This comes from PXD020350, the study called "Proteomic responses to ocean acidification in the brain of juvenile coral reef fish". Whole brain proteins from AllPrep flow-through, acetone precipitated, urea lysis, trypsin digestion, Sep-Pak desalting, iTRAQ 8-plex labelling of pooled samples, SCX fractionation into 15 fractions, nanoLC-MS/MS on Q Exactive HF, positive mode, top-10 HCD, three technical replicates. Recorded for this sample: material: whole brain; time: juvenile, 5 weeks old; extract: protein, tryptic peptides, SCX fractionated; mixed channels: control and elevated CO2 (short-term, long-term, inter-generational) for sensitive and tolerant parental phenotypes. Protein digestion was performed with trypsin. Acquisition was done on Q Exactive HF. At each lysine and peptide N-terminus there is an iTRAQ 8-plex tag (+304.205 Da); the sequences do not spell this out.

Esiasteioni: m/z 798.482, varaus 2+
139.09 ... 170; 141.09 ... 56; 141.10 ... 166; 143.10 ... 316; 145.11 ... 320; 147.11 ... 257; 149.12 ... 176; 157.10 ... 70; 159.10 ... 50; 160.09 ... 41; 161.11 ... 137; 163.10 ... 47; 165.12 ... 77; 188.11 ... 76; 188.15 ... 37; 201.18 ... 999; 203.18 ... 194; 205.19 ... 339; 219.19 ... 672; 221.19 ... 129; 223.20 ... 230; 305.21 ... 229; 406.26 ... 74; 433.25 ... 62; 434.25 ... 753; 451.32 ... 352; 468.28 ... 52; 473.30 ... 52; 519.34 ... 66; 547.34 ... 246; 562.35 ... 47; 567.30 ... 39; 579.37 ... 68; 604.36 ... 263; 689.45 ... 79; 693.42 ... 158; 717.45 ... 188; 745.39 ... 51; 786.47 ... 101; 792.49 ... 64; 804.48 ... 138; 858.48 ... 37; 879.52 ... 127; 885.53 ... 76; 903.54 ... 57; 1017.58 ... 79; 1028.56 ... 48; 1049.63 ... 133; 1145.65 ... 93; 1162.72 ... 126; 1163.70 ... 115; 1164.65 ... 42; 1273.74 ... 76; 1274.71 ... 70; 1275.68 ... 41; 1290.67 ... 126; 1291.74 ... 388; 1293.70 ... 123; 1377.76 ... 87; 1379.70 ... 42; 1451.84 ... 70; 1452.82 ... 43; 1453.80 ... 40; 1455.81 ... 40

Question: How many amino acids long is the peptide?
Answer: Peptide length = 9 residues.

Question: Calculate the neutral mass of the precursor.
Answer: The value is 1594.949 Da, the product of (m/z − 1.00728) and 2.

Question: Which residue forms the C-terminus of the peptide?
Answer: Lysine, K.

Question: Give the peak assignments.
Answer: 451.32 is y1 +K, 579.37 is y2 +Q, 693.42 is y3 +N, 792.49 is y4 +V, 879.52 is y5 +S, 1049.63 is y7 +GL, 1162.72 is y8 +L, 434.25 is b1 +E, 547.34 is b2 +L, 604.36 is b3 +G, 717.45 is b4 +L, 804.48 is b5 +S, 903.54 is b6 +V, 1017.58 is b7 +N, 1145.65 is b8 +Q, 562.35 is y2-NH3, 786.47 is b5-H2O, 885.53 is b6-H2O, 406.26 is a1, 519.34 is a2, 689.45 is a4, 305.21 is tag ion

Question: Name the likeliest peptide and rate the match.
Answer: ELGLSVNQK
Confidence: very high
Other possibilities: none in contention

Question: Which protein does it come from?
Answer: Non-selective voltage-gated ion channel VDAC3 (A0A3Q1F717), residues 96 to 104; number of other genes with the same peptide: 4.

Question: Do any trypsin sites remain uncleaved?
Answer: None present.

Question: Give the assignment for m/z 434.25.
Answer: mz=434.25; ion=b1; description=the first residue (E), charge 1+

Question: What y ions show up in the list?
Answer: y1, y2, y3, y4, y5, y7 and y8.